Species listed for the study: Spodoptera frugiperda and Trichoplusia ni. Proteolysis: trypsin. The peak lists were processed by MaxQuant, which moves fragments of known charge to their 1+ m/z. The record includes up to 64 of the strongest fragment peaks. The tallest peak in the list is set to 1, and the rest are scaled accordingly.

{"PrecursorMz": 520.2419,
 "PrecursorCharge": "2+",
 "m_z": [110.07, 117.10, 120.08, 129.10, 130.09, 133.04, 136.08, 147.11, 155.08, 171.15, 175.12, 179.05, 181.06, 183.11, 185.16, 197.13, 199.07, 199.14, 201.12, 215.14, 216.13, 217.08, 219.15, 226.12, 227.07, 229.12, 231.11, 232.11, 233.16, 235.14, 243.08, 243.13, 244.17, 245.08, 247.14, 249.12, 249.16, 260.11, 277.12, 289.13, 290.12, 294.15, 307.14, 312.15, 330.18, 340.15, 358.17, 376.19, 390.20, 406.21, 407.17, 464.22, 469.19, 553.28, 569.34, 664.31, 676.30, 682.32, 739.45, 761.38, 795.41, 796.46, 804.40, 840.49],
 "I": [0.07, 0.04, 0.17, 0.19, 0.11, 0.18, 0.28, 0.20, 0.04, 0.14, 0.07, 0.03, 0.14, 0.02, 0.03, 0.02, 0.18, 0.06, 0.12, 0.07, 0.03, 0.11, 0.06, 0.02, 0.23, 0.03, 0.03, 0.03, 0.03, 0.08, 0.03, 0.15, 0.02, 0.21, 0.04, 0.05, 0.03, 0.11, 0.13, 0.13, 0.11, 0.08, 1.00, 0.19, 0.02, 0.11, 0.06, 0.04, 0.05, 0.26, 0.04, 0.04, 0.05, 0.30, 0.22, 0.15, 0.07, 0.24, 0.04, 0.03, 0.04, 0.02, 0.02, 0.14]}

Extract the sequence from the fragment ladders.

The uncharged mass of the precursor at m/z 520.2419 (2+) is 1038.469 Da.

y ladder (C-terminus first), start = water + proton (19.018):
y1 147.11: +128.09 = K
y2 307.14: +160.03 = C(+57.02)
y3 406.21: +99.07 = V
y4 553.28: +147.07 = F
y5 682.32: +129.04 = E
y6 795.41: +113.09 = L/I
Last y ion to whole peptide (MH+): 244.07 = a gap that fits D + E (order open)

Sequence with mass gaps: (244.07 Da)LEFVC(cam)K. Any L could be I.

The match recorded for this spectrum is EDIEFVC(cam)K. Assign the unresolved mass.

244.07 = ED (calculated 244.070)
The peptide's calculated mass is 1038.469 Da.

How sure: near certain
Labelled peaks: y1 at 147.11 | y2 at 307.14 | y3 at 406.21 | y4 at 553.28 | y5 at 682.32 | y6 at 795.41 | b2 at 245.08 | y1-18 at 129.10 | y1-17 at 130.09 | y2-18 at 289.13 | y2-17 at 290.12 | y5-18 at 664.31 | b2-18 at 227.07 | b3-18 at 340.15 | b4-18 at 469.19 | a2 at 217.08 | int(DI-28) at 201.12 | int(IE-28) at 215.14 | int(FV-28) at 219.15 | int(DI) at 229.12 | int(VC(cam)-28) at 232.11 | int(IE) at 243.13 | int(FV) at 247.14 | int(EF-28) at 249.12 | int(VC(cam)) at 260.11 | int(EF) at 277.12 | int(EFV) at 376.19 | int(IEF) at 390.20 | int(FVC(cam)) at 407.17 | Imm-F at 120.08 | Imm-C(cam) at 133.04